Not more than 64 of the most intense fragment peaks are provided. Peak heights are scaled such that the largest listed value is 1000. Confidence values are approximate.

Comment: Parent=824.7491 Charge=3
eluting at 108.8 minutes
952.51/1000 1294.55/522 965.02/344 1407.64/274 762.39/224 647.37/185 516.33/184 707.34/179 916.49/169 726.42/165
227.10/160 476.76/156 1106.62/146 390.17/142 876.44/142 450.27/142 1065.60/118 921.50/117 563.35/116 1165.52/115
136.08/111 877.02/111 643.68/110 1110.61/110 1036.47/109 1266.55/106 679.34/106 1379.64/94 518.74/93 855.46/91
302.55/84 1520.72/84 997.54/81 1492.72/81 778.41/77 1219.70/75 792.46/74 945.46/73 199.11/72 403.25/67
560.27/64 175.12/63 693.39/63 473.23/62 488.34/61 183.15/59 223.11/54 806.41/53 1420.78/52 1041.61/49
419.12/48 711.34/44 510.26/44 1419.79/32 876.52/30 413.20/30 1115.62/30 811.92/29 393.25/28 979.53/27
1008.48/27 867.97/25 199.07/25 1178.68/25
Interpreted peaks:
m/z 393.25: y3 +FVK
m/z 450.27: y4 +G
m/z 563.35: y5 +L
m/z 726.42: y6 +Y
m/z 855.46: y7 +E
m/z 952.51: y8 +P
m/z 476.76: y8^2
m/z 1065.60: y9 +I
m/z 1178.68: y10 +L
m/z 403.25: b3 +RVF
m/z 516.33: b4 +I
m/z 647.37: b5 +M
m/z 762.39: b6 +D
m/z 876.44: b7 +N
m/z 1036.47: b8 +C[+57.0215]
m/z 518.74: b8^2
m/z 1165.52: b9 +E
m/z 1294.55: b10 +E
m/z 1407.64: b11 +L
m/z 1520.72: b12 +I
m/z 488.34: a4
m/z 1008.48: a8
m/z 1379.64: a11
m/z 1492.72: a12
m/z 199.11: PE-CO internal
m/z 227.10: PE internal
m/z 390.17: PEY internal
m/z 419.12: C[+57.0215]EE internal
m/z 560.27: PEYLG internal
m/z 707.34: PEYLGF internal
m/z 136.08: immonium Y
Match: RVFIMDNC[+57.0215]EELIPEYLGFVK
Certainty: confident
Runners-up: none
Elemental formula: C113H174N26O32S2 | Theoretical neutral mass: 2471.2229 Da | Error: +1.0 ppm | Explained intensity: 66% | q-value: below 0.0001 | Neutral mass: 2471.225 Da | Order not shown by the fragments: R1-F3, F18-K20

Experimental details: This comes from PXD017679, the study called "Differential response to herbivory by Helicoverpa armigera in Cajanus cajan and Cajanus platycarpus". Species: Cajanus cajan. Sample conditions: material: leaf. Digestion enzyme: trypsin. The instrument was Q Exactive HF.